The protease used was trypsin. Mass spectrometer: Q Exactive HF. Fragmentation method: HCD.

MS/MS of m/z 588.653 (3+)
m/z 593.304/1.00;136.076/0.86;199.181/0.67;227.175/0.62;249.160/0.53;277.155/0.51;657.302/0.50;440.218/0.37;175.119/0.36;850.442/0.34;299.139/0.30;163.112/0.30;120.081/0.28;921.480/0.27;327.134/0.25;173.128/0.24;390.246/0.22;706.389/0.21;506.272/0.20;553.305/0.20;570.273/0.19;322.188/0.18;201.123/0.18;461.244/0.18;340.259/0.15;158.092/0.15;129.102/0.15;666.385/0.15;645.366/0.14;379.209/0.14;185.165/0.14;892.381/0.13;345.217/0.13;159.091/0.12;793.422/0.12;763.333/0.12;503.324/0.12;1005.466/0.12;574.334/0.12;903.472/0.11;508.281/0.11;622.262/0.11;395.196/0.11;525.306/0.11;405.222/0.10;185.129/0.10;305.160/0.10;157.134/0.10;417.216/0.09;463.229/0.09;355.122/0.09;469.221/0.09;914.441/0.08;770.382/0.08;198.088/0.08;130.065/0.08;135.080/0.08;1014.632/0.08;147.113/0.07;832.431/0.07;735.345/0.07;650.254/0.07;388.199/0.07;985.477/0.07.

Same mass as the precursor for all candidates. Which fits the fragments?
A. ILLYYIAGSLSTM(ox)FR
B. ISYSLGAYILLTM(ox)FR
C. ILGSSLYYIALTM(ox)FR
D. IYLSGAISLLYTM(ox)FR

Choice A (ILLYYIAGSLSTM(ox)FR).

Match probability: 99%
Fragment annotation: 120.08 (Imm-F) | 136.08 (Imm-Y) | 158.09 (y1-NH3) | 175.12 (y1) | 199.18 (a2) | 227.18 (b2) | 305.16 (y2-NH3) | 322.19 (y2) | 340.26 (b3) | 405.22 (y3-CH4SO) | 440.22 (internal LYY) | 469.22 (y3) | 503.32 (b4) | 506.27 (y4-CH4SO) | 553.31 (internal LLYY) | 570.27 (y4) | 593.30 (y5-CH4SO) | 657.30 (y5) | 666.39 (b5) | 706.39 (y6-CH4SO) | 770.38 (y6) | 793.42 (y7-CH4SO) | 850.44 (y8-CH4SO) | 914.44 (y8) | 921.48 (y9-CH4SO) | 985.48 (y9)